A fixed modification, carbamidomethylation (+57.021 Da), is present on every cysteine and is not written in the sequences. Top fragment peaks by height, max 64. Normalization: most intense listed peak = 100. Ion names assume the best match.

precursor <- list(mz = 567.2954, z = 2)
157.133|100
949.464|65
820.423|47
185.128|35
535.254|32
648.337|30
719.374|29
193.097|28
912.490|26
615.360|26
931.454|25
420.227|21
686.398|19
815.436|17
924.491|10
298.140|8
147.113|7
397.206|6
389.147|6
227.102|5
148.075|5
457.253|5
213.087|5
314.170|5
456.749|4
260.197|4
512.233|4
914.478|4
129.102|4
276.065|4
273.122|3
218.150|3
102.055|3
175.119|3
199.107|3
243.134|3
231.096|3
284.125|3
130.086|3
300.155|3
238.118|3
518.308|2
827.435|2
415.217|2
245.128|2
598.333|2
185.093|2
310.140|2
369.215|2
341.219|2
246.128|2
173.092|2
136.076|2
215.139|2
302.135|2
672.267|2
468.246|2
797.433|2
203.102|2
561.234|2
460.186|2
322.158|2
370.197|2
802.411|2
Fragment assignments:
147.113: y1+ +K
260.197: y2+ +L
420.227: y3+ +C
535.254: y4+ +D
648.337: y5+ +L
719.374: y6+ +A
820.423: y7+ +T
949.464: y8+ +E
185.128: b2+ +AI
314.170: b3+ +E
415.217: b4+ +T
129.102: y1-H2O+
130.086: y1-NH3+
802.411: y7-H2O+
931.454: y8-H2O+
397.206: b4-H2O+
468.246: b5-H2O+
157.133: a2+
173.092: int. TA
203.102: int. ET-CO
213.087: int. ET-H2O
215.139: int. IE-CO
231.096: int. ET
243.134: int. IE
276.065: int. DC
284.125: int. ETA-H2O
300.155: int. ALD
302.135: int. ETA
389.147: int. LDC
460.186: int. ALDC
102.055: E immonium
Suggested sequence: AIETALDCLK - high
Theoretical neutral mass: 1132.5798 Da; Matched intensity: 69%; Bonds covered: 8 of 9; Measured neutral mass: 1132.576 Da; Order not shown by the fragments: A1-I2

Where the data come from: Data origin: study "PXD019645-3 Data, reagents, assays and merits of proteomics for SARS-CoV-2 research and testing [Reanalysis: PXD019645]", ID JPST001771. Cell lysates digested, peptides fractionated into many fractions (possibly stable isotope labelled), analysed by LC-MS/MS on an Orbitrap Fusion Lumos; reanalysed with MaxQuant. Experimental condition: material: cells. The proteins underwent trypsin digestion. Acquisition instrument: Orbitrap Fusion Lumos.